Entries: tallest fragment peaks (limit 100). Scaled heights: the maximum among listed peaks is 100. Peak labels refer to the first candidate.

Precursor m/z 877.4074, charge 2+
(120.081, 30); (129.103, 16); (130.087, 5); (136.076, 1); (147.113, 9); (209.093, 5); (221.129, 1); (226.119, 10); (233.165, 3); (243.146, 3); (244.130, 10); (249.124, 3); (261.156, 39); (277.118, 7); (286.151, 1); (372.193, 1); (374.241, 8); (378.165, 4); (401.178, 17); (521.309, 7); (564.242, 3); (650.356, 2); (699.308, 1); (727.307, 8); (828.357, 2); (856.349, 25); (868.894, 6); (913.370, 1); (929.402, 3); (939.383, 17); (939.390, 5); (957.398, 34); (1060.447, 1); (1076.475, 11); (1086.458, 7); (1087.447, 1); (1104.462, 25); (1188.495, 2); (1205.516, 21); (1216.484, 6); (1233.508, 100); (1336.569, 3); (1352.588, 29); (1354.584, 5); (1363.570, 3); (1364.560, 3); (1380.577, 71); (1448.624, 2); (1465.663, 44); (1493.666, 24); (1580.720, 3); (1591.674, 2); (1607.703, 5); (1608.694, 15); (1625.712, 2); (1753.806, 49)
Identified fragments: 147.113 [y1], 261.156 [y2], 374.241 [y3], 521.309 [y4], 650.356 [y5], 286.151 [b2], 401.178 [b3], 564.242 [b4], 727.307 [b5], 856.349 [b6], 957.398 [b7], 1104.462 [b8], 1233.508 [b9], 1380.577 [b10], 1493.666 [b11], 1607.703 [b12], 129.103 [y1-H2O], 130.087 [y1-NH3], 243.146 [y2-H2O], 244.130 [y2-NH3], 939.383 [b7-H2O], 1086.458 [b8-H2O], 1087.447 [b8-NH3], 1216.484 [b9-NH3], 699.308 [a5], 828.357 [a6], 929.402 [a7], 1076.475 [a8], 1205.516 [a9], 1352.588 [a10], 1465.663 [a11], 868.894 [precursor-NH3^2], 1753.806 [precursor], 221.129 [int(TF-CO)], 249.124 [int(TF)], 277.118 [int(FE)], 378.165 [int(ETF)], 120.081 [F immonium], 136.076 [Y immonium]
Call: REDYYETFEFINK
Est. probability: 0.99
Elemental formula: C81H112N18O26
Mass error: +0.4 ppm
Matched intensity: 91%
From protein: Isocitrate dehydrogenase [NADP] (LOC113504438, A0A7E5WQ99)
Protein positions: 421-433
Species: Trichoplusia ni
Neutral mass: 1752.800 Da
Stretches of unproven order: R1-E2

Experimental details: Species in the dataset: Spodoptera frugiperda and Trichoplusia ni. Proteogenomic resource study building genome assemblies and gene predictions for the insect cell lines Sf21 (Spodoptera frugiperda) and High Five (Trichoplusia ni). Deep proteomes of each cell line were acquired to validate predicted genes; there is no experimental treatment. The sample: strain: High Five; material: cells; extract: tryptic peptides, high pH reversed-phase prefractionated; method: MaxQuant Andromeda peak list, HCD FTMS. Digestion was done with trypsin. The peak lists were processed by MaxQuant, which moves fragments of known charge to their 1+ m/z.